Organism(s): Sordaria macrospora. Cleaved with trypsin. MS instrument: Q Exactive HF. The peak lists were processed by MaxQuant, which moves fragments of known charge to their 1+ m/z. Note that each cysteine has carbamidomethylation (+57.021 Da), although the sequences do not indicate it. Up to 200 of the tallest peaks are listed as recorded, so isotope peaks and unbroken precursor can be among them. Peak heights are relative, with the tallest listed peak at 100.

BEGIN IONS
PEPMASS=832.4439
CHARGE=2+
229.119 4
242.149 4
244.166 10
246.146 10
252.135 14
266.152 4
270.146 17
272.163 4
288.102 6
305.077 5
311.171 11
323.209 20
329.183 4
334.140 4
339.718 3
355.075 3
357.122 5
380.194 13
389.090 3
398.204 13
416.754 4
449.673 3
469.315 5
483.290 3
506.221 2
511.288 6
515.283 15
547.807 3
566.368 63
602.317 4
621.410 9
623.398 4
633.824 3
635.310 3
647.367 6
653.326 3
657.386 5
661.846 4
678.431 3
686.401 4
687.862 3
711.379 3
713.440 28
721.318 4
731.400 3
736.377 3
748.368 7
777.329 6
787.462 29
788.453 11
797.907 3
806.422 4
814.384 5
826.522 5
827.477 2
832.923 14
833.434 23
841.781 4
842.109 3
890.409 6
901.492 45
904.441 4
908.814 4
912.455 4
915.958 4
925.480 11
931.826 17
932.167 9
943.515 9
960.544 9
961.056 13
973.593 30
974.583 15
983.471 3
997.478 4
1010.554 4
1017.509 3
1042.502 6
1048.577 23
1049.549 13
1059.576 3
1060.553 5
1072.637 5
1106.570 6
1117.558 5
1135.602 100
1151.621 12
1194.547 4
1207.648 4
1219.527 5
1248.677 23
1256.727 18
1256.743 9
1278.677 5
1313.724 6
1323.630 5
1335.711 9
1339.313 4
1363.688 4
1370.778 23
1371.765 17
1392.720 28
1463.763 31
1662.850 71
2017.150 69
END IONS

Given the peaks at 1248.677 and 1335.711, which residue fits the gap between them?
The gap comes to 87.034. The residue that fits is serine (S), residue mass 87.032.

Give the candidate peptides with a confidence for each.
SIAGSLSFNPLTDTLK (0.99)

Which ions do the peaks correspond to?
y7+: 787.462
y8+: 901.492
y9+: 1048.577
y10+: 1135.602
y11+: 1248.677
y12+: 1335.711
y13+: 1392.720
y14+: 1463.763
b3+: 272.163
b4+: 329.183
y13-H2O++: 687.862
b4-H2O+: 311.171
b5-H2O+: 398.204
b6-H2O+: 511.288
a3+: 244.166
int. IAG: 242.149

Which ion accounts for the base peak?
At m/z 1135.602: y10+, corresponding to the last 10 residues (SFNPLTDTLK), charge 1+.

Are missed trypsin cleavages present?
No site was missed.

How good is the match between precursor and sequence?
Since the calculated m/z is 832.4487, the error works out to -5.8 ppm.